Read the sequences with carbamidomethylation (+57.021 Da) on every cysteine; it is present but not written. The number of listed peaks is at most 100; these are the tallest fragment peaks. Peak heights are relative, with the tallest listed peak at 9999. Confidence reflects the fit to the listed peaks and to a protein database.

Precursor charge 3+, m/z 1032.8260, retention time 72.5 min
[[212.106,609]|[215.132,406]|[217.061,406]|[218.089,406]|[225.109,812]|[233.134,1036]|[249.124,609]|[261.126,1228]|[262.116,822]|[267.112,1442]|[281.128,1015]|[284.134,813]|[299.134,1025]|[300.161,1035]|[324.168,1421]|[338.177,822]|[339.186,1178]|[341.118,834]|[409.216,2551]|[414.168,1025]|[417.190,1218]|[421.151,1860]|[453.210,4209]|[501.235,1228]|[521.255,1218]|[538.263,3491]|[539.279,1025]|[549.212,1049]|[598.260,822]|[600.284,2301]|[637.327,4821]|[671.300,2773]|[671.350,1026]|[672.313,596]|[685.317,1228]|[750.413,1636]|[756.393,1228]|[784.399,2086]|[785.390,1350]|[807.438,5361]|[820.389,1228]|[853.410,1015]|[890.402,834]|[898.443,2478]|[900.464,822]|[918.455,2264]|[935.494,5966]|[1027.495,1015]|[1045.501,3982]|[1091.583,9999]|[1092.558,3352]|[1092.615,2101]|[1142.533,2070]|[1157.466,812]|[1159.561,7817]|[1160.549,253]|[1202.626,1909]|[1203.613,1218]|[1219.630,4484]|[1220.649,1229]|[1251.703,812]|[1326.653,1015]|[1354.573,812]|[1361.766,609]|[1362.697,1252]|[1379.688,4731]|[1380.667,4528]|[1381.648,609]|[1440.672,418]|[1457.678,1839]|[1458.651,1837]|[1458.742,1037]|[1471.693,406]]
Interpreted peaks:
mz,ion
1091.583,y10
1159.561,b10
935.494,y8
807.438,y7
637.327,y5
1379.688,y12
1219.630,y11
453.210,b4
1045.501,b9
538.263,y4
409.216,y3
898.443,b8
600.284,b5
918.455,y8-NH3
784.399,b7
1142.533,b10-NH3
1202.626,y11-NH3
421.151,PYC internal
1457.678,b13
750.413,y6
324.168,b3
261.126,y4-NH3^2+
820.389,y14^2+
549.212,PYCQ internal
299.134,NPS internal
1027.495,b9-H2O
262.116,NF internal
338.177,y2
672.313,b12^2+
1440.672,b13-NH3
Ranked matches:
* VSHEFALNFNPSNPYCQGVQGIVEAYR (high, 99%)
Mods: only the fixed ones | Theoretical neutral mass: 3095.4560 Da | Precursor error: +0.1 ppm | Matched intensity: 63% | Bonds covered: 19 of 26 | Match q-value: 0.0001 | Observed mass: 3095.456 Da

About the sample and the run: The sample comes from Oncorhynchus mykiss. Recorded for this sample: material: posterior intestinal mucosa; treatment: mock exposure (sterile tryptic soya broth); time: 3 days post exposure; extract: FASP tryptic digest. The peptides come from proteins digested with trypsin. Analysis was carried out on TripleTOF 5600.